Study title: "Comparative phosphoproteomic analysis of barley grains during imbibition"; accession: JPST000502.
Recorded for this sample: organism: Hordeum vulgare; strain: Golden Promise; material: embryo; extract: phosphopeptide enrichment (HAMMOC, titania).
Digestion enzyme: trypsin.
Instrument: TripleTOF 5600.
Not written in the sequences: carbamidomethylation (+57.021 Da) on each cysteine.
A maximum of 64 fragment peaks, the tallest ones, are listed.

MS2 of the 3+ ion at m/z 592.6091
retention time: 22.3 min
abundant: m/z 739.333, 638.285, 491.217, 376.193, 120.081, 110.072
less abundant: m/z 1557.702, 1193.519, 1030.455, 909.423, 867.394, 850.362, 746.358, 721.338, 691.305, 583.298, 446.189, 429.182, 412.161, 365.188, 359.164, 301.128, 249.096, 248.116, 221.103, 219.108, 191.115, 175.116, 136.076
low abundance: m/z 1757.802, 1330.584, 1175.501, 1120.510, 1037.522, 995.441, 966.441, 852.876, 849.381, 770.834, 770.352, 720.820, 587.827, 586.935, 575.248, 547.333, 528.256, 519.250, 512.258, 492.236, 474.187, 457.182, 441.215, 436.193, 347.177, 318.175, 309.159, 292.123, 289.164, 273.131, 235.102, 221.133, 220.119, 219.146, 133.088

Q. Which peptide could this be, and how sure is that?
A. AFVQHYYQTFDSNR
ID confidence: very strong, 99%

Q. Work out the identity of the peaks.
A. 175.116 y_1 | 289.164 y_2 | 376.193 y_3 | 491.217 y_4 | 638.285 y_5 | 739.333 y_6 | 867.394 y_7 | 1030.455 y_8 | 1193.519 y_9 | 1330.584 y_10 | 1557.702 y_12 | 852.876 y_13 2+ | 318.175 b_3 | 583.298 b_5 | 746.358 b_6 | 909.423 b_7 | 519.250 b_8 2+ | 359.164 y_3-NH3 | 474.187 y_4-NH3 | 849.381 y_7-H2O | 850.362 y_7-NH3 | 1175.501 y_9-H2O | 720.820 y_11-H2O 2+ | 770.352 y_12-H2O 2+ | 770.834 y_12-NH3 2+ | 1120.510 b_9-H2O | 191.115 a_2 | 586.935 precursor-NH3 3+ | 301.128 internal HY | 512.258 internal FVQH | 528.256 internal VQHY | 110.072 imm H | 120.081 imm F | 136.076 imm Y

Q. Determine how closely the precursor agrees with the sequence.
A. The calculated m/z is 592.6094, so the error is -0.5 ppm.

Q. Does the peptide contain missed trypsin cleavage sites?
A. There are none.